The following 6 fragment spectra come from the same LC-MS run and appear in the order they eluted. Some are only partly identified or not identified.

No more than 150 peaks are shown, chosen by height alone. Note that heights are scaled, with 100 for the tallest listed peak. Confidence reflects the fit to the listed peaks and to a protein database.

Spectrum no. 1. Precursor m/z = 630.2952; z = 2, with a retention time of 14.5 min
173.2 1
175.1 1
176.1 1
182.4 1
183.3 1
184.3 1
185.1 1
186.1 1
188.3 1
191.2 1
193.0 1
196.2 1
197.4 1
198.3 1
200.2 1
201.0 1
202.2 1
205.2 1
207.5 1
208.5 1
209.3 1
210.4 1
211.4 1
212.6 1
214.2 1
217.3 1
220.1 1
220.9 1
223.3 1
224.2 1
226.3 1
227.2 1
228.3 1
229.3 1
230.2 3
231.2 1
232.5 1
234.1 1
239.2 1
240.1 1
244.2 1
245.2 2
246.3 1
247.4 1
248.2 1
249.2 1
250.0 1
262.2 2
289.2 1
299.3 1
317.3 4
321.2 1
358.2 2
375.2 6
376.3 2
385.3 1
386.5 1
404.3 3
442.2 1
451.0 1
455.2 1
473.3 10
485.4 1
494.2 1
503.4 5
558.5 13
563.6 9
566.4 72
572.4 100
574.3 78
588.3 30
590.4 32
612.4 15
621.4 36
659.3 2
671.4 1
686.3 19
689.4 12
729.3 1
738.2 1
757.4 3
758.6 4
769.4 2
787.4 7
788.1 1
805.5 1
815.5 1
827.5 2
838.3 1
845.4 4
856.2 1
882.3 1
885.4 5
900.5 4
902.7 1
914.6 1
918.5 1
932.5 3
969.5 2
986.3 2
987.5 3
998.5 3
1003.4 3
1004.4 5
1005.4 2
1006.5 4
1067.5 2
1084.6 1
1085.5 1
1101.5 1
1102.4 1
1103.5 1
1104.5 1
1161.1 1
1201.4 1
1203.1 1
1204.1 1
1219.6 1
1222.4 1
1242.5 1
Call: [TMT6plex]-SSS[Phospho]DAQLSR
Reliability: highly likely
Runners-up: none in contention
PTMs: a TMT 6/10/11-plex tag on the N-terminus and phosphorylation on S3
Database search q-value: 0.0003
Taxon: Homo sapiens
Neutral mass: 1258.576 Da
Residues the ladder does not order: S8-R9
Fragment annotation: y2-NH3 (245.2), y2 (262.2), b1 (317.3), y3-NH3 (358.2), y3 (375.2), b2 (404.3), b3-H3PO4 (473.3), y4 (503.4), y5 (574.3), b4-H3PO4 (588.3), prec-H2O 2+ (621.4), b5-H3PO4 (659.3), b4 (686.3), y6 (689.4), b5 (757.4), y7-H3PO4 (758.6), b6-H3PO4 (787.4), y8-H3PO4 (845.4), b6 (885.4), b7-H3PO4 (900.5), b8-H3PO4 (987.5), b7 (998.5)

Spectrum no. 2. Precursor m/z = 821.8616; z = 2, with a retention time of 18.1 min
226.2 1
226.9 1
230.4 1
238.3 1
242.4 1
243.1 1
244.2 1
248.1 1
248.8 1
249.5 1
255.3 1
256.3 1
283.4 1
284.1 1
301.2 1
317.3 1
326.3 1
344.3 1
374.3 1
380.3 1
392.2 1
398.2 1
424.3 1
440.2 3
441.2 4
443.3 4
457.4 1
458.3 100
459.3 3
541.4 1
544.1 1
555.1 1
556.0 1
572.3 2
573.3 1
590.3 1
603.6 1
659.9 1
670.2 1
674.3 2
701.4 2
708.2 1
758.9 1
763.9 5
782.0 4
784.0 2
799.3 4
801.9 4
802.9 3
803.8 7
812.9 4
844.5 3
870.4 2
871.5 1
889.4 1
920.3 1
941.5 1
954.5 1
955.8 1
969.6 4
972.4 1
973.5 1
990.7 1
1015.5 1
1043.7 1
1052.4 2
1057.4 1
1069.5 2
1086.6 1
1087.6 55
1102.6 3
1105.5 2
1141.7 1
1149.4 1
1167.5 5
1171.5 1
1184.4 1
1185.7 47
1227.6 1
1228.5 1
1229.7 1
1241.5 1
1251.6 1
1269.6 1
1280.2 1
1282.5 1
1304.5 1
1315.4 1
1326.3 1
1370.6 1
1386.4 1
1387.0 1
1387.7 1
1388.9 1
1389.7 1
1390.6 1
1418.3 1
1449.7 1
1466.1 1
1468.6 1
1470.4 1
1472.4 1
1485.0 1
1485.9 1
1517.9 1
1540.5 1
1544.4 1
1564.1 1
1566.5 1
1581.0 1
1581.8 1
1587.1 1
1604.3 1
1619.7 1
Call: [TMT6plex]-SGS[Phospho]EEAVTDPGER
Reliability: about even
Runners-up: [TMT6plex]-S[Phospho]GSEEAVTDPGER [about even]
Taxon: Homo sapiens
Neutral mass: 1641.709 Da
Fragment annotation, assuming the first: y4-H2O (440.2), y4-NH3 (441.2), b3-H3PO4 (443.3), y4 (458.3), y4 13C (459.3), b4-H3PO4 (572.3), y6 (674.3), b5-H3PO4 (701.4), b5 (799.3), prec-H2O 2+ (812.9), y8 (844.5), b6 (870.4), b7-H3PO4 (871.5), b7 (969.6), b9-H3PO4 (1087.6), y10 (1102.6), b9-H2O (1167.5), b9 (1185.7)

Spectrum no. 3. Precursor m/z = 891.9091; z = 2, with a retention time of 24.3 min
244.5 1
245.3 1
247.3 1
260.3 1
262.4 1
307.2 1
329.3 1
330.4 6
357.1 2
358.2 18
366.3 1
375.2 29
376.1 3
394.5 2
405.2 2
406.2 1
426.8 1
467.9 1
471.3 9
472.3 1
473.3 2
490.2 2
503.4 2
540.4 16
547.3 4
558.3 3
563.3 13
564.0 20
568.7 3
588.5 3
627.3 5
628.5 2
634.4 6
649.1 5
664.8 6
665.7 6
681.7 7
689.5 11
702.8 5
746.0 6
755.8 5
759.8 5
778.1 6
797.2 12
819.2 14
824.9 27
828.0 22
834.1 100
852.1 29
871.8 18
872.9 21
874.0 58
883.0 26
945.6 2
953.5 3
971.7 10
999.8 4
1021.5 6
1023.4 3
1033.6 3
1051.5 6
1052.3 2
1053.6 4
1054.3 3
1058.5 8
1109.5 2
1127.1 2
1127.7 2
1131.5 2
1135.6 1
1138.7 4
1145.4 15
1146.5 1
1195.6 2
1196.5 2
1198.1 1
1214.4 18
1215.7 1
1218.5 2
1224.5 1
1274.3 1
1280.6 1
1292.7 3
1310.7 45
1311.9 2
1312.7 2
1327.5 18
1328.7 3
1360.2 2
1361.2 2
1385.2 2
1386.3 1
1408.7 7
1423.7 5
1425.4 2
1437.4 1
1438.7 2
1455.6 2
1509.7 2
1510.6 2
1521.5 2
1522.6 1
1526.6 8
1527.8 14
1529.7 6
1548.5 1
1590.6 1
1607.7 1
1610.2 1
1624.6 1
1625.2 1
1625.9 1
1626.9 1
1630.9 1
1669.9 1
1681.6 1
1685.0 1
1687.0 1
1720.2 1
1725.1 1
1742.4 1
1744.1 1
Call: [TMT6plex]-QLS[Phospho]SSSSYSGDISR
Reliability: about even
Runners-up: [TMT6plex]-QLSS[Phospho]SSSYSGDISR [less likely]; [TMT6plex]-QLSSS[Phospho]SSYSGDISR [less likely]
Taxon: Homo sapiens
Neutral mass: 1781.804 Da
Fragment annotation, assuming the first: a1 (330.4), b1 (358.2), y3 (375.2), y3 13C (376.1), b2 (471.3), b3-H3PO4 (540.4), y5 (547.3), b4-H3PO4 (627.3), b4-H3PO4 13C (628.5), y6 (634.4), y7 (797.2), prec-H2O 2+ (883.0), y9-H2O (953.5), b8-H3PO4 (1051.5), b8-H3PO4 13C (1052.3), y10 (1058.5), b8-H2O (1131.5), b9-H3PO4 (1138.7), y11 (1145.4), y11 13C (1146.5), b10-H3PO4 (1195.6), b10-H3PO4 13C (1196.5), y12-H3PO4 (1214.4), b11-H3PO4 (1310.7), y13-H3PO4 (1327.5), y13-H3PO4 13C (1328.7), b11 (1408.7), b12-H3PO4 (1423.7), b13-H3PO4 (1510.6)

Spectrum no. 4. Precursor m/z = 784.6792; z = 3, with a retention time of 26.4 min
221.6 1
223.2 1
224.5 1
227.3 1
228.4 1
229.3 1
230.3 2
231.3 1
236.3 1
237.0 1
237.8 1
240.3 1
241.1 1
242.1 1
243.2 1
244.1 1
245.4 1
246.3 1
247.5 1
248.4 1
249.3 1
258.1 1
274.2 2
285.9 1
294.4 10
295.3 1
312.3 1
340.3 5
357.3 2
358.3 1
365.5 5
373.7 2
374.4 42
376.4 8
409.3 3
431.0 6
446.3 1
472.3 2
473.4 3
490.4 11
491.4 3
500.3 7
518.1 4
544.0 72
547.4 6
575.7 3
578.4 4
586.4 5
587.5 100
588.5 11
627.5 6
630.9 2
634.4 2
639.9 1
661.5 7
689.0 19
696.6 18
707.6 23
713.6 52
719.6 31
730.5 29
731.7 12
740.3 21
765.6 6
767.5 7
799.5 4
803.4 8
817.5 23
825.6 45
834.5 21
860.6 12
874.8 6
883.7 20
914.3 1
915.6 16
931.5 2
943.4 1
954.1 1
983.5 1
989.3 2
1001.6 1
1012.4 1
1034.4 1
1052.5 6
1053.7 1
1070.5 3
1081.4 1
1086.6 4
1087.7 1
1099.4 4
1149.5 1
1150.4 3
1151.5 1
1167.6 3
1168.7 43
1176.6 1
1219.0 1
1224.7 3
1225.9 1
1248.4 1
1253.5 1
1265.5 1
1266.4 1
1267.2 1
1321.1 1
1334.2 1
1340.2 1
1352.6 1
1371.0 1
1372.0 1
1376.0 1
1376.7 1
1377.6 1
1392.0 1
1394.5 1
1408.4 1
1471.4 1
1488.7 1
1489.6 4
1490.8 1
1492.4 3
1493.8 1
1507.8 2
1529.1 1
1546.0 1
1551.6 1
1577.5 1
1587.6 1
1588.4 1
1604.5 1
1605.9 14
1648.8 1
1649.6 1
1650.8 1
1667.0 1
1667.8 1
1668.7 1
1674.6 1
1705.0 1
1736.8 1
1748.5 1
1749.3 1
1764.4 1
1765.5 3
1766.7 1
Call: [TMT6plex]-SETSS[Phospho]NPSS[Phospho]PEIC[Carbamidomethyl]PNK[TMT6plex]
Reliability: more likely than not
Runners-up: [TMT6plex]-SETS[Phospho]SNPSS[Phospho]PEIC[Carbamidomethyl]PNK[TMT6plex] [less likely]
Taxon: Homo sapiens
Neutral mass: 2351.016 Da
Fragment annotation, assuming the first: y3 2+ (294.4), y4 2+ (374.4), y1 (376.4), b6-H3PO4 2+ (409.3), y5 2+ (431.0), y2-H2O (472.3), y2-NH3 (473.4), y2 (490.4), y2 13C (491.4), y7 2+ (544.0), b3 (547.4), y8-H3PO4 2+ (578.4), y3 (587.5), y3 13C (588.5), y8 2+ (627.5), y10 2+ (719.6), y4-NH3 (730.5), y11-H2O 2+ (767.5), b12 2+ (803.4), b6-H3PO4 (817.5), b13-H3PO4 2+ (834.5), y5 (860.6), b13 2+ (883.7), b6 (915.6), b8-H3PO4 (1001.6), y7 (1086.6), y7 13C (1087.7), b8 (1099.4), b12-H3PO4 (1507.8), b13-H3PO4 (1667.8), b13-H3PO4 13C (1668.7)

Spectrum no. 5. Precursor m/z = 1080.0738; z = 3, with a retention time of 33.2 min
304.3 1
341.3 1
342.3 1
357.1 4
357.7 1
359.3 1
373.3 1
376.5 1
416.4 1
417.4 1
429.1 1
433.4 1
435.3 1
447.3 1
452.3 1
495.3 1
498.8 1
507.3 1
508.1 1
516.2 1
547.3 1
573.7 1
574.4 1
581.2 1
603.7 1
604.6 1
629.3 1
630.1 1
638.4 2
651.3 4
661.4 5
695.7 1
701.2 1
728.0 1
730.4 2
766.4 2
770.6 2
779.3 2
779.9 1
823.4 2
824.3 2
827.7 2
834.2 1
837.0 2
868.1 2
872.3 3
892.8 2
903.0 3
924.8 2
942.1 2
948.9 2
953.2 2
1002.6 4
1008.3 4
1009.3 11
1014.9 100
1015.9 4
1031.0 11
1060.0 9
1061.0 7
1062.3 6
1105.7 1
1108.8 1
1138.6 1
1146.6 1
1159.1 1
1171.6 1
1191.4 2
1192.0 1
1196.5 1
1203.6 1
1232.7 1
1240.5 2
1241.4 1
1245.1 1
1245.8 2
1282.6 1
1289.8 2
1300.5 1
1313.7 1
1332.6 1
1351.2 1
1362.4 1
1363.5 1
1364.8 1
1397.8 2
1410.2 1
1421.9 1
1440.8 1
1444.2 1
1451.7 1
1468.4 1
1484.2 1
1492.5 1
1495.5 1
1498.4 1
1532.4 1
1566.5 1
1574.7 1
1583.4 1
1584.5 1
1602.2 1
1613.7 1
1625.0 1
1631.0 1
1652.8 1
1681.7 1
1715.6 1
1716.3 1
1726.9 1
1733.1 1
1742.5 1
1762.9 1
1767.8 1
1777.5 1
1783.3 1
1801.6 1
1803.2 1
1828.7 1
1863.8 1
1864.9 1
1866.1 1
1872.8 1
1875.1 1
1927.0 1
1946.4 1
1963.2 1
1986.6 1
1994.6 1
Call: [TMT6plex]-EGMNPS[Phospho]YDEYADS[Phospho]DEDQHDAYLER
Reliability: about even
Runners-up: [TMT6plex]-EGMNPSYDEY[Phospho]ADS[Phospho]DEDQHDAYLER [less likely]; [TMT6plex]-EGMNPSY[Phospho]DEYADS[Phospho]DEDQHDAYLER [less likely]
Taxon: Homo sapiens
Neutral mass: 3237.200 Da
Fragment annotation, assuming the first: y5 (651.3), b4 (661.4), y14 2+ (872.3), y16-H2O 2+ (1009.3)

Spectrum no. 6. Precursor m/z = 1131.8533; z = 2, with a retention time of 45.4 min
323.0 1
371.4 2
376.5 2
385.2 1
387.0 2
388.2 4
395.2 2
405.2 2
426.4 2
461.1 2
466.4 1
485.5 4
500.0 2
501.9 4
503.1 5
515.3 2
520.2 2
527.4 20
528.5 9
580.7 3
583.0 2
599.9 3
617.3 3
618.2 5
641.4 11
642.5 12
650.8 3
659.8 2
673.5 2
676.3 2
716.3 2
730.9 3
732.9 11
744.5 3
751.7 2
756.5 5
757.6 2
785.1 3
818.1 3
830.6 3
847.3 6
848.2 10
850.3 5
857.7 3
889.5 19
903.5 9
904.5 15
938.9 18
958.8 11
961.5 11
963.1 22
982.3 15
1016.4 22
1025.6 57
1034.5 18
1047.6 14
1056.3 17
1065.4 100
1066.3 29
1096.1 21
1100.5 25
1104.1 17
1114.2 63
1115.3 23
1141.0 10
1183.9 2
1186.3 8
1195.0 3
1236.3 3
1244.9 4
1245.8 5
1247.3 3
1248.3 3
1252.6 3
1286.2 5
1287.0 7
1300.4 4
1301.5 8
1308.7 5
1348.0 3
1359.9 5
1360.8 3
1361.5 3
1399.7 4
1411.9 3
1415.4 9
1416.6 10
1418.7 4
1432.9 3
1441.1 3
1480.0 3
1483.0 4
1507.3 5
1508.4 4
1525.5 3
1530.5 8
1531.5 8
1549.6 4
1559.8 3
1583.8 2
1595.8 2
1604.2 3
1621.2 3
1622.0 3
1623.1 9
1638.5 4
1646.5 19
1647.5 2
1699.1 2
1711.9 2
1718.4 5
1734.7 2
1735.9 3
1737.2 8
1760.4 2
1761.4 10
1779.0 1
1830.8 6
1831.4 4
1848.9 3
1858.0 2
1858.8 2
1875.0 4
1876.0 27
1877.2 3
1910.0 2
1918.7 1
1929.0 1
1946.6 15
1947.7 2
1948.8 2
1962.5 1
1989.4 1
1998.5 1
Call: [TMT6plex]-SPLNDM[Oxidation]S[Phospho]DDDDDDDSS[Phospho]D
Reliability: more likely than not
Runners-up: [TMT6plex]-SPLNDM[Oxidation]S[Phospho]DDDDDDDS[Phospho]SD [less likely]
Taxon: Homo sapiens
Neutral mass: 2261.692 Da
Fragment annotation, assuming the first: y3 (388.2), y4-H3PO4 (405.2), y4 (503.1), y5-H3PO4 (520.2), b3 (527.4), b3 13C (528.5), y5 (618.2), b4 (641.4), b5 (756.5), b5 13C (757.6), y7 (848.2), b6 (903.5), y8 (963.1), b9 (1300.4), b10 (1415.4), y12 (1507.3), y12 13C (1508.4), b11 (1530.5), b11 13C (1531.5), y14-H3PO4 (1638.5), y14-H2O (1718.4), b13 (1760.4), y15-H2O (1831.4), y16 (1946.6), y16 13C (1947.7)

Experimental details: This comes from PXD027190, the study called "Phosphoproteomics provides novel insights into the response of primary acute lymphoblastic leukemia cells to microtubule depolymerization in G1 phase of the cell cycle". Organism(s): Homo sapiens. Experimental condition: strain: ALL-5 primary acute lymphoblastic leukemia cells; material: cells (G1 phase, elutriated); health: acute lymphoblastic leukemia; medium: Iscove's Modified Dulbecco's Medium with supplements; extract: phosphopeptide enriched (TiO2 and Fe-NTA). Protease: trypsin. MS used: Orbitrap Fusion Lumos. Expect fragment mass errors of up to 0.5 m/z.